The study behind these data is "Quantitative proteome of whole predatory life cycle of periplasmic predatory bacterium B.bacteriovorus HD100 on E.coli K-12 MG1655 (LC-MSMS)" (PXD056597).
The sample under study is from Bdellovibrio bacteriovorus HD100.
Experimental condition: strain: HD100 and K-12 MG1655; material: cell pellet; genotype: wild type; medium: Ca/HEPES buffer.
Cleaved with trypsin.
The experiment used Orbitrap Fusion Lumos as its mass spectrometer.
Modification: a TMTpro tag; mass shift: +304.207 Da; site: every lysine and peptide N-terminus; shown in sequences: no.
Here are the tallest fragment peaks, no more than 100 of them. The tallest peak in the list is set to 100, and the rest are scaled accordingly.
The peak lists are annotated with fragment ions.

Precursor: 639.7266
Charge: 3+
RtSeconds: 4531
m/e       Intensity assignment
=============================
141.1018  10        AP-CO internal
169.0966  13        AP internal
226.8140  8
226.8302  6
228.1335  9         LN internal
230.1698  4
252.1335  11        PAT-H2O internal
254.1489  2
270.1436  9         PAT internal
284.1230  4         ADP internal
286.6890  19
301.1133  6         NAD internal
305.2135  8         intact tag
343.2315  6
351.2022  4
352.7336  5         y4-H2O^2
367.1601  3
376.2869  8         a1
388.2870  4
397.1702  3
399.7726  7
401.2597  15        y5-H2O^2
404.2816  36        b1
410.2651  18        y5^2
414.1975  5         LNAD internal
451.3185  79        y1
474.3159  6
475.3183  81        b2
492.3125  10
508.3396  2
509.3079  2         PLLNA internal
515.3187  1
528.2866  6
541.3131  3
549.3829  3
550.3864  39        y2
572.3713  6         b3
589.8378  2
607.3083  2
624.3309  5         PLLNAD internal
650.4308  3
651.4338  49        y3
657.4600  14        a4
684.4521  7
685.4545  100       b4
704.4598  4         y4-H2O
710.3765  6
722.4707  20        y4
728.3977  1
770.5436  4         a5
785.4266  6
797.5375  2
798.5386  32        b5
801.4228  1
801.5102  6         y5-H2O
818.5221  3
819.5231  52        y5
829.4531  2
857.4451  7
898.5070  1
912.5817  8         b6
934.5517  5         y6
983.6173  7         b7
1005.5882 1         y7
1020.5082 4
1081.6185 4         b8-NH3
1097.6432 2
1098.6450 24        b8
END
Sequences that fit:
1) VAPLLNADPATVK [confident, 99%]
Molecular formula: C75[13C]14H151N17[15N]4O24
Monoisotopic mass: 1916.1592 Da
Precursor mass error: -0.6 ppm
Explained intensity: 83%
Bonds covered: 12 of 12
Taxon: Bdellovibrio bacteriovorus
Neutral mass: 1916.158 Da
Residues the ladder does not order: none